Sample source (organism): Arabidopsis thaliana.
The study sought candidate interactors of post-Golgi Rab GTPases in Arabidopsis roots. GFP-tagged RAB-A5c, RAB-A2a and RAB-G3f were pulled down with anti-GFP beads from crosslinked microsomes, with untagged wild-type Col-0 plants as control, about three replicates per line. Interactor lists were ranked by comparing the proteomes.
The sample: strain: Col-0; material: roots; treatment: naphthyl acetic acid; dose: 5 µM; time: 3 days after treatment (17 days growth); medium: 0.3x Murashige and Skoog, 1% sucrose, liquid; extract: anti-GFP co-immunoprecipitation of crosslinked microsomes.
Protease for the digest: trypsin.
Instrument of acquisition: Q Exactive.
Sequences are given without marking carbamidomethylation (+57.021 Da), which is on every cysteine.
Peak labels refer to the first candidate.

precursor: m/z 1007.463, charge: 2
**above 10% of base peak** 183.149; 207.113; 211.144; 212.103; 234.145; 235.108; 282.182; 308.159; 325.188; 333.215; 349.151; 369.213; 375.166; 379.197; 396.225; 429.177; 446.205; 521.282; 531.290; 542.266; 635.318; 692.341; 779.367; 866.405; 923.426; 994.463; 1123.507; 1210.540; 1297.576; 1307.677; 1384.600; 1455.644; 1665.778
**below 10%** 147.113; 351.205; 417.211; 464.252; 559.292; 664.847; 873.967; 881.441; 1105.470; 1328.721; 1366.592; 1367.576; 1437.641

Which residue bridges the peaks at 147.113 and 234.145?
The difference is 87.032, which corresponds to serine (S), residue mass 87.032.

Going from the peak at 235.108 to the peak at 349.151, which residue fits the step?
The gap equals 114.043 and corresponds to asparagine (N), which has a residue mass of 114.043.

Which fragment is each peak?
147.113 y1; 234.145 y2; 333.215 y3; 464.252 y4; 521.282 y5; 635.318 y6; 692.341 y7; 779.367 y8; 866.405 y9; 923.426 y10; 994.463 y11; 1123.507 y12; 1210.540 y13; 1297.576 y14; 1384.600 y15; 1455.644 y16; 1665.778 y18; 235.108 b2; 349.151 b3; 446.205 b4; 559.292 b5; 1366.592 y15-H2O; 1367.576 y15-NH3; 1437.641 y16-H2O; 429.177 b4-NH3; 542.266 b5-NH3; 207.113 a2; 531.290 a5; 183.149 int. PL-CO; 211.144 int. PL; 212.103 int. NP; 282.182 int. PLA; 325.188 int. NPL; 369.213 int. PLAS; 396.225 int. ANPL

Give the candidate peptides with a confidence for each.
YANPLASSSEAGSSGNGMVSK
Confidence in the match: 99%

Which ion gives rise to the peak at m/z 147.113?
The peak at m/z 147.113 is y1: the last residue (K), charge 1+.

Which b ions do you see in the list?
b2, b3, b4 and b5.

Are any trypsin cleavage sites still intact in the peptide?
No, none.

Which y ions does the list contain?
y1, y2, y3, y4, y5, y6, y7, y8, y9, y10, y11, y12, y13, y14, y15, y16 and y18.